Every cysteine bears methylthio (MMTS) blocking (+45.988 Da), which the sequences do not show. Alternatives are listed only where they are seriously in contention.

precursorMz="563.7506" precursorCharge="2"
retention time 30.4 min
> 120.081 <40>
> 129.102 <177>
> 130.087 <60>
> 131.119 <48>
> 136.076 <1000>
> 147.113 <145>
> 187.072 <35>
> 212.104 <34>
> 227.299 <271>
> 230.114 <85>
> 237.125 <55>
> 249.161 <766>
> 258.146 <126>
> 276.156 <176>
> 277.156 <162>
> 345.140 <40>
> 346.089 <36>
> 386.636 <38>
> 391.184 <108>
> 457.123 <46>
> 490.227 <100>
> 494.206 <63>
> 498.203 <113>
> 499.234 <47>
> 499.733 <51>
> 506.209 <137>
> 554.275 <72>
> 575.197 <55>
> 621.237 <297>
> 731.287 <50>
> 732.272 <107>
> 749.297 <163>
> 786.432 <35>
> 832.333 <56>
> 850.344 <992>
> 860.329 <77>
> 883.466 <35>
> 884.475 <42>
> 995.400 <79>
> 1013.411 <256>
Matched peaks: 147.113 [y1], 276.156 [y2], 391.184 [y3], 506.209 [y4], 621.237 [y5], 749.297 [y6], 850.344 [y7], 1013.411 [y8], 277.156 [b2], 129.102 [y1-H2O], 130.087 [y1-NH3], 258.146 [y2-H2O], 731.287 [y6-H2O], 732.272 [y6-NH3], 832.333 [y7-H2O], 995.400 [y8-H2O], 498.203 [y8-H2O++], 249.161 [a2], 212.104 [int TQ-H2O], 230.114 [int TQ], 345.140 [int TQD], 346.089 [int DDD], 136.076 [Imm-Y]
Putative IDs:
1. LYTQDDDEK | 99%
Mods: none | Backbone bonds with an ion: 8 of 8 | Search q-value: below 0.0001 | Stretches of unproven order: none

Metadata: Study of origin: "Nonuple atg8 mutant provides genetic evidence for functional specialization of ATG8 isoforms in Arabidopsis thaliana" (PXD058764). Sample from Arabidopsis thaliana. Experimental condition: strain: Col-0; material: seedlings, 7-day-old; extract: streptavidin pull-down of biotinylated proteins, on-bead trypsin digest. Protease: trypsin. The fragmentation method was HCD, and the measurements were made on Orbitrap Exploris 480.